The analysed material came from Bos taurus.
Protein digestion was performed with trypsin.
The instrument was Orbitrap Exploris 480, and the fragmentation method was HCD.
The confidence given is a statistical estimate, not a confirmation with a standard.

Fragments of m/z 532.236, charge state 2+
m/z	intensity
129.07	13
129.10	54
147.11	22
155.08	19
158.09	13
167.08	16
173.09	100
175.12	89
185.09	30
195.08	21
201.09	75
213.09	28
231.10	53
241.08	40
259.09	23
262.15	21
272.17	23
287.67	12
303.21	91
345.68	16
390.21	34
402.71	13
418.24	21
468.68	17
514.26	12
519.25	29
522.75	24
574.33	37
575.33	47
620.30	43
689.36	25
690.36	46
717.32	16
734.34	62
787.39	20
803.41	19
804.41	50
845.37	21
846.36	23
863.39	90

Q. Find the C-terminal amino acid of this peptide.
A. Arginine, written R.

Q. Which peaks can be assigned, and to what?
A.
y1-NH3 158.09
a2 173.09
y1 175.12
b2 201.09
internal-TE-H2O 213.09
internal-TE 231.10
internal-EE-H2O 241.08
internal-EE 259.09
y2 262.15
y3 390.21
y4 519.25
y5 620.30
y6-NH3 717.32
y6 734.34
y7-H2O 845.37
y7-NH3 846.36
y7 863.39

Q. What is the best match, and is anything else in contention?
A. {"AEENTEQSR": "99%"}

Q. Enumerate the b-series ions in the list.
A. b2.

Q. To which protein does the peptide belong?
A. Glycoprotein M6B (GPM6B, A0A3Q1MJ56), residues 9 to 17.

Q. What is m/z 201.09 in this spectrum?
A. At m/z 201.09 the ion is b2, which denotes the first 2 residues (AE), charge 1+.

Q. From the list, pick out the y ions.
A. y1, y2, y3, y4, y5, y6 and y7.